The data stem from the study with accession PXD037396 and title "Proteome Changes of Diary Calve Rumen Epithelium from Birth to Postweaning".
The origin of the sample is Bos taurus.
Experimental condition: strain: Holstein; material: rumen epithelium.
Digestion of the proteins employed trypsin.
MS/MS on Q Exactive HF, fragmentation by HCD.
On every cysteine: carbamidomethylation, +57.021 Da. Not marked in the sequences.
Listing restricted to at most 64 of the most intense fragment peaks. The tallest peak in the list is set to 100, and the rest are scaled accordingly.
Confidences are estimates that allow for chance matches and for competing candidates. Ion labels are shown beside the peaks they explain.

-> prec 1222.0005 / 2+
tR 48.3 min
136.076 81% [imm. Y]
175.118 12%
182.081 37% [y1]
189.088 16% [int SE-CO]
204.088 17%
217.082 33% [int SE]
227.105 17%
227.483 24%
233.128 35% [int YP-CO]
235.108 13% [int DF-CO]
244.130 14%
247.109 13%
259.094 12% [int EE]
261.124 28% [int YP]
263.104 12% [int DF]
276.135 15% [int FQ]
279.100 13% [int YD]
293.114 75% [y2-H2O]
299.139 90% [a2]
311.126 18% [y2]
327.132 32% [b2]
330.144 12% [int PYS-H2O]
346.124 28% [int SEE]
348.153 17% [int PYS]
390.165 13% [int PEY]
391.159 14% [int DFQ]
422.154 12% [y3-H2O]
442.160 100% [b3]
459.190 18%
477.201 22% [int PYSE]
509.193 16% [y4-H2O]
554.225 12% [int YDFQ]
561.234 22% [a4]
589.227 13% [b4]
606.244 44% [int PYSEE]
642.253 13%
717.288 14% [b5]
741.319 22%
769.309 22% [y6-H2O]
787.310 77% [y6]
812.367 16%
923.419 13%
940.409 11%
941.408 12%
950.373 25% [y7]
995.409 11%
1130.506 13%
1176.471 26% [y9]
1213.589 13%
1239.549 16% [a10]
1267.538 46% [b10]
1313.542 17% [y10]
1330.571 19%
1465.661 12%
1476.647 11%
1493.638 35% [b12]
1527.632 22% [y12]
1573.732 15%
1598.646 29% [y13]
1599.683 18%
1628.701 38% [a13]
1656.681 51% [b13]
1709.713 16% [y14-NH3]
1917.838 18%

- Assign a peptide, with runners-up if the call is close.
  YYDFQQAVDHPEYPYSEEY
Assignment confidence: 0.99

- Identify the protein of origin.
  Aldo-keto reductase family 1 member C3-like (LOC527068, Q3ZCA6), residues 305 to 323.

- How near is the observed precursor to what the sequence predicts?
  The expected m/z is 1222.0055, making the error -4.1 ppm.